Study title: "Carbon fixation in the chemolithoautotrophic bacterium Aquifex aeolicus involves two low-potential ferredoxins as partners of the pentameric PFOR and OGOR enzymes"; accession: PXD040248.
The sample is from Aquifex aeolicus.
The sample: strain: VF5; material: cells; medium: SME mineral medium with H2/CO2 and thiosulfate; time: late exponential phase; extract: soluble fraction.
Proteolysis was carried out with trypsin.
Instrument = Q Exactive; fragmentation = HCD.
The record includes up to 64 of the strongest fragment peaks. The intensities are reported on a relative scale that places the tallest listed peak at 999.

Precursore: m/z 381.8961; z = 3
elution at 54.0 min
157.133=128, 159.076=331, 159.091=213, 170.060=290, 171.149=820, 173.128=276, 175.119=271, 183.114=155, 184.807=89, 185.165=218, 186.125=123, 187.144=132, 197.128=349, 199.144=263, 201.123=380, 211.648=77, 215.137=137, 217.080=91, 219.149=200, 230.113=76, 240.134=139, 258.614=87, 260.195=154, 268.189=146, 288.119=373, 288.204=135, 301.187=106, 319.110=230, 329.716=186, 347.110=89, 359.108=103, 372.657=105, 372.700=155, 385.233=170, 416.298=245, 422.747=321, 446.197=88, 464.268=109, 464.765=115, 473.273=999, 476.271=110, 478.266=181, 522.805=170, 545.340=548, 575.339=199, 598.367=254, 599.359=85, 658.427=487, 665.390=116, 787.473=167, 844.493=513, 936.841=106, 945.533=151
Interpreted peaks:
y(1)	175.119
y(2)	288.204
y(3)	416.298
y(4)	545.340
y(5)	658.427
y(5)++	329.716
y(6)	787.473
y(7)	844.493
y(7)++	422.747
y(8)	945.533
y(8)++	473.273
y(9)++	522.805
b(2)	199.144
y(6)-H2O++	385.233
y(8)-H2O++	464.268
a(2)	171.149
int(TG)	159.076
int(VT-CO)	173.128
int(VT-H2O)	183.114
int(VT)	201.123
int(TGE)	288.119
Suggested sequence: VVTGEIEKLR
Estimated confidence: firm, 99%
Elemental formula: C50H90N14O16
Calculated monoisotopic mass: 1142.6659 Da
Intensity explained: 60%
Backbone bonds with an ion: 9 of 9
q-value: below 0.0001
Observed mass: 1142.666 Da
Residues whose order the peaks leave open: none